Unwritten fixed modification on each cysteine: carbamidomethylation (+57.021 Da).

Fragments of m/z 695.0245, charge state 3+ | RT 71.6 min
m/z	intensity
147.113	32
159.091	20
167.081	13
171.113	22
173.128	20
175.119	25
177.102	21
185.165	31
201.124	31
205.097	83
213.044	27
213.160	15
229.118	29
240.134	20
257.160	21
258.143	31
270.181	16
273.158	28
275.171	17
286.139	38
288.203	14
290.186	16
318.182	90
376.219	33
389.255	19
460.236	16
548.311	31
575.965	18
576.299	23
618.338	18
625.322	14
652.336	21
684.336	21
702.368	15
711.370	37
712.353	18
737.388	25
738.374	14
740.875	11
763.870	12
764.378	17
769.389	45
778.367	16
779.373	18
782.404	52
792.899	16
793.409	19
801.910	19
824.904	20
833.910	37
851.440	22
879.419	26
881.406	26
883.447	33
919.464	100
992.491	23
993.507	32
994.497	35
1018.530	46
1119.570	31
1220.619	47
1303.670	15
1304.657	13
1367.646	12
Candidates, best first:
* FGIVEGLM(ox)TTVHAYTATQK: confident, 99%
Elemental formula: C93H147N23O29S | Theoretical neutral mass: 2082.0456 Da | Intensity explained: 69% | Bond coverage: 16 of 18 | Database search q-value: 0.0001 | Taxon: Dreissena polymorpha | Measured neutral mass: 2082.052 Da | Stretches of unproven order: F1-G2, T15-A16
Peak assignments: 147.113 -> y1 | 275.171 -> y2 | 376.219 -> y3 | 548.311 -> y5 | 711.370 -> y6 | 782.404 -> y7 | 919.464 -> y8 | 460.236 -> y8++ | 1018.530 -> y9 | 1119.570 -> y10 | 1220.619 -> y11 | 1367.646 -> y12 | 684.336 -> y12++ | 740.875 -> y13++ | 769.389 -> y14++ | 833.910 -> y15++ | 883.447 -> y16++ | 205.097 -> b2 | 318.182 -> b3 | 257.160 -> y2-H2O | 258.143 -> y2-NH3 | 1303.670 -> y12-CH4SO | 652.336 -> y12-CH4SO++ | 737.388 -> y14-CH4SO++ | 801.910 -> y15-CH4SO++ | 824.904 -> y15-H2O++ | 851.440 -> y16-CH4SO++ | 177.102 -> a2 | 290.186 -> a3 | 171.113 -> internal GI | 173.128 -> internal TV-CO | 185.165 -> internal IV-CO | 201.124 -> internal TV | 213.160 -> internal IV | 229.118 -> internal VE | 270.181 -> internal GIV | 286.139 -> internal VEG

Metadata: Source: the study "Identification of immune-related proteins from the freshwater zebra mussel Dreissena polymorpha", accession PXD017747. Organism of origin: Dreissena polymorpha. The sample was digested using trypsin. Instrument for these spectra: Q Exactive HF.